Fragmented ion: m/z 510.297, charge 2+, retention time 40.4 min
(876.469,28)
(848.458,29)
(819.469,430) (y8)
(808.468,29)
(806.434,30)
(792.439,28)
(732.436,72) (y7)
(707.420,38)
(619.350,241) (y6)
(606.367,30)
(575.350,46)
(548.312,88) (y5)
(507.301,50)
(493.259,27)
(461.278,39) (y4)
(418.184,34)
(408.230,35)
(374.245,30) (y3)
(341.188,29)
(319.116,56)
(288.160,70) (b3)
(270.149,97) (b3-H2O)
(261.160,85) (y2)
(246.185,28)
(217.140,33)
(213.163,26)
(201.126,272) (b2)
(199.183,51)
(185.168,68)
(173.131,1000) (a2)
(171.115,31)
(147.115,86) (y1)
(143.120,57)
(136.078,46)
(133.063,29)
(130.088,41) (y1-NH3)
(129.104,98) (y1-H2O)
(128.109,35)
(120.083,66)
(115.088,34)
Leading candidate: SISIASSLNK (99%)
Modified residues: none | Molecular formula: C43H78N12O16 | Theoretical neutral mass: 1018.5659 Da | Share of listed intensity explained: 73% | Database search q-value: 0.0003 | Residues whose order the peaks leave open: S1-I2

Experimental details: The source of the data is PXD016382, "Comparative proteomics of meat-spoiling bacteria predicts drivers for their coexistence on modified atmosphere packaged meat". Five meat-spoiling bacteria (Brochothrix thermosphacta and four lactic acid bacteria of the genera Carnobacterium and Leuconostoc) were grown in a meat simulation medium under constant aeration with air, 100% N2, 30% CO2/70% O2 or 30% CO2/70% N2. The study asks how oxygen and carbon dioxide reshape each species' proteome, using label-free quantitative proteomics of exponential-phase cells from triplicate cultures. Recorded for this sample: material: bacterial cells; medium: meat simulation medium; time: exponential growth phase. The proteins were cleaved with trypsin. The instrument was Q Exactive HF-X, and the fragmentation method was HCD.